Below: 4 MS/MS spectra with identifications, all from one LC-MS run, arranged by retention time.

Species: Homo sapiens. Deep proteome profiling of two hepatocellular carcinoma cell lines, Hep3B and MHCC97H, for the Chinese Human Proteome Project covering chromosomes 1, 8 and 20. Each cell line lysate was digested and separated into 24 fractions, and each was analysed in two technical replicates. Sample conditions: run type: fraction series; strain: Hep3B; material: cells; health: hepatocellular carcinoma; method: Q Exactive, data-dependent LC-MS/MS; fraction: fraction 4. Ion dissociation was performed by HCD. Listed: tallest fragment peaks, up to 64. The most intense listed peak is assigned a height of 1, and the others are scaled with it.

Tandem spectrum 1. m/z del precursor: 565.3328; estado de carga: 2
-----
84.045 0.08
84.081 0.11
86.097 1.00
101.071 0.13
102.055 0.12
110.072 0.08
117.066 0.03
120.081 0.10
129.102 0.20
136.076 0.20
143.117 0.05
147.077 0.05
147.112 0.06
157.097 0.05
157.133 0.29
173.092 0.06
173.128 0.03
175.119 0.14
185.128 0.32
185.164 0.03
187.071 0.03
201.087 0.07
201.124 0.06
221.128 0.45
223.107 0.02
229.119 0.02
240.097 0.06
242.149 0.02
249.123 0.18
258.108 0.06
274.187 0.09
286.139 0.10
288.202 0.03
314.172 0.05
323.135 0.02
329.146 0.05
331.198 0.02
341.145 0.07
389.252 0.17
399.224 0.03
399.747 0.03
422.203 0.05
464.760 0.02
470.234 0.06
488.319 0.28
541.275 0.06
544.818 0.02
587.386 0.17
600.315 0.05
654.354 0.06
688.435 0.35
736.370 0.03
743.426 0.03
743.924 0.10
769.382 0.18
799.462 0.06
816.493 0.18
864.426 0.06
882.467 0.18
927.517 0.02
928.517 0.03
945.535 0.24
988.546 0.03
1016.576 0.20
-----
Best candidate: IAEQTVVTLR [0.99]
Fragment annotation: 175.12 is y1, 288.20 is y2, 389.25 is y3, 488.32 is y4, 587.39 is y5, 688.44 is y6, 816.49 is y7, 945.54 is y8, 1016.58 is y9, 185.13 is b2, 314.17 is b3, 799.46 is y7-NH3, 399.75 is y7-H2O^2, 927.52 is y8-H2O, 928.52 is y8-NH3, 464.76 is y8-NH3^2, 157.13 is a2, 173.09 is internal AE-CO, 173.13 is internal TV-CO, 201.09 is internal AE, 201.12 is internal TV, 240.10 is internal EQ-H2O, 258.11 is internal EQ, 329.15 is internal AEQ, 84.05 is immonium E-H2O, 86.10 is immonium L/I, 101.07 is immonium Q, 102.06 is immonium E

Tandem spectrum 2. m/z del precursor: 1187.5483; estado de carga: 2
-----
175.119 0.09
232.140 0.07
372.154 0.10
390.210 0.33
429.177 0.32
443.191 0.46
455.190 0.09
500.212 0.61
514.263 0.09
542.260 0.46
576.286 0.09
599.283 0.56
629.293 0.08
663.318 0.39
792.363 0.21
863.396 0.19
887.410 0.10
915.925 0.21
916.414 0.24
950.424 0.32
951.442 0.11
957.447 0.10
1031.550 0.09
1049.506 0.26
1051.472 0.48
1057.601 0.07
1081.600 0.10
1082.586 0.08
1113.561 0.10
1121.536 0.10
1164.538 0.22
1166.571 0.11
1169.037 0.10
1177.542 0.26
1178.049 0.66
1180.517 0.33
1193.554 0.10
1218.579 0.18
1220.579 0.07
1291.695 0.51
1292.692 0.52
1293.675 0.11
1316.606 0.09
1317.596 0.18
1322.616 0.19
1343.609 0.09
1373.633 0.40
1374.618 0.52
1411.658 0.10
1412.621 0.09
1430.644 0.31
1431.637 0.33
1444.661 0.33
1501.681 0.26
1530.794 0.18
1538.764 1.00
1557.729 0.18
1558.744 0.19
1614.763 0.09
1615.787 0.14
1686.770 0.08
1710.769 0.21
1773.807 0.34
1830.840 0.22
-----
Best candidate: (+42.01)-QPYAVSELAGHQTSAESWGTGR [0.90]
Fragment annotation: 175.12 is y1, 232.14 is y2, 390.21 is y4, 576.29 is y5, 663.32 is y6, 792.36 is y7, 863.40 is y8, 950.42 is y9, 1051.47 is y10, 1316.61 is y12, 1373.63 is y13, 1444.66 is y14, 1557.73 is y15, 1686.77 is y16, 1773.81 is y17, 887.41 is y17^2, 1177.54 is b11-H2O, 1558.74 is y15+i

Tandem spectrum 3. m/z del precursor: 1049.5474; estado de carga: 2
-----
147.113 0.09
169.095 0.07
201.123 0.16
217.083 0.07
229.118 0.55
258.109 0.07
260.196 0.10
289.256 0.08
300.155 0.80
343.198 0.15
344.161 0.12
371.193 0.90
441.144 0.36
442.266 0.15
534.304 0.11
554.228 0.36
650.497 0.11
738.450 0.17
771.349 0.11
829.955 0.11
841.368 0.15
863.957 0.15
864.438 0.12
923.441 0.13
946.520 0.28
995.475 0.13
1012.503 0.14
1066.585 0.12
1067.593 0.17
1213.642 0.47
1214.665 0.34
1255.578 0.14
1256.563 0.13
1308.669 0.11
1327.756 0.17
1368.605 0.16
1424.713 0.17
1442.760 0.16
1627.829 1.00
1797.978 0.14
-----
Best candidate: VEAAVGEDLFQEAHEVILK via the M+1 peak [0.90]
Fragment annotation: 147.11 is y1, 260.20 is y2, 738.45 is y6, 1066.59 is y9, 1213.64 is y10, 1627.83 is y14, 863.96 is y15^2, 229.12 is b2, 300.16 is b3, 371.19 is b4, 771.35 is b8, 201.12 is a2, 343.20 is a4, 258.11 is internal QE, 1067.59 is y9+i

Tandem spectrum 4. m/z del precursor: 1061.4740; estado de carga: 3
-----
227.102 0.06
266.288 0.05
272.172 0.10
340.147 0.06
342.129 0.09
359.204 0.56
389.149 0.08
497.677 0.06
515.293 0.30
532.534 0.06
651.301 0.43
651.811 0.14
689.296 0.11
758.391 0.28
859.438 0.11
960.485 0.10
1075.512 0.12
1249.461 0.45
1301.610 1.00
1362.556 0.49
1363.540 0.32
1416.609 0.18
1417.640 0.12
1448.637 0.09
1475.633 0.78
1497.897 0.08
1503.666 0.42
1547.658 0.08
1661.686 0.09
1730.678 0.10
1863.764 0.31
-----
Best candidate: QEVPHDGPMC(+57.02)DLLWSDPEDTTGWGVSPR via the M+1 peak [0.85]; else Q(+0.98)EVPHDGPMC(+57.02)DLLWSDPEDTTGWGVSPR [0.05]
The 1 Da shift has two readings: isotope or deamidation.
Fragment annotation for the first candidate: 272.17 is y2, 359.20 is y3, 515.29 is y5, 758.39 is y7, 859.44 is y8, 960.49 is y9, 1075.51 is y10, 1301.61 is y12, 651.30 is y12^2, 1503.67 is y14, 1362.56 is b24^2, 340.15 is b3-NH3, 689.30 is b6-NH3, 1249.46 is b11-NH3, 1475.63 is b13-NH3, 1661.69 is b14-NH3, 1863.76 is b16-NH3, 227.10 is internal PE, 342.13 is internal DPE, 389.15 is internal C(+57.02)DL